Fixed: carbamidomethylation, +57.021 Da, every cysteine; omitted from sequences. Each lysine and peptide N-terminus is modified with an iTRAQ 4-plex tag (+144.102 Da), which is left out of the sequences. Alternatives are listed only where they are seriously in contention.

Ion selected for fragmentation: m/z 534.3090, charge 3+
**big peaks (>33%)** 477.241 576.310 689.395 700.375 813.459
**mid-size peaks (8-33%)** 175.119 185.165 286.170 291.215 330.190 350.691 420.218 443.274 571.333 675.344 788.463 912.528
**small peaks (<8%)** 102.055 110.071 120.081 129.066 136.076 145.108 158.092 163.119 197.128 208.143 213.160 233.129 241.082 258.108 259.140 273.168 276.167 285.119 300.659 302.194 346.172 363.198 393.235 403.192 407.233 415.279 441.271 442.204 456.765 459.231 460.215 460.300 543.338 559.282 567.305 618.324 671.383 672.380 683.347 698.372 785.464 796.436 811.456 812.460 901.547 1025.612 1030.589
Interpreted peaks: 700.375 (b5), 477.241 (y5), 576.310 (y6), 813.459 (b6), 689.395 (y7), 571.333 (b4), 443.274 (b3), 912.528 (b7), 788.463 (y8), 330.190 (b2), 420.218 (y4), 185.165 (int IV-CO), 175.119 (y1), 672.380 (a5), 460.215 (y5-NH3), 213.160 (int IV), 415.279 (a3), 258.108 (int QE), 259.140 (y2-NH3), 785.464 (a6), 158.092 (y1-NH3), 102.055 (imm(E)), 346.172 (y3-NH3), 276.167 (y2), 459.231 (y5-H2O), 543.338 (a4), 145.108 (tag ion), 683.347 (b5-NH3), 559.282 (y6-NH3), 1025.612 (b8), 1030.589 (y10), 363.198 (y3), 901.547 (y9), 403.192 (y4-NH3), 671.383 (y7-H2O), 796.436 (b6-NH3), 302.194 (a2)
Sequence: GQIQEIVLVGGSTR (almost certain)
Modified residues: only the fixed ones; Molecular formula: C66[13C]3H121N20[15N]O22; Calculated mass: 1599.9066 Da; Matched intensity: 84%; Bonds covered: 12 of 13; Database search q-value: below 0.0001; Observed mass: 1599.905 Da; Order taken from the database: G1-Q2

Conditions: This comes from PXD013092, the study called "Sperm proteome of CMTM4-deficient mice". organism=Mus musculus. Proteolysis: trypsin. Instrument: Q Exactive.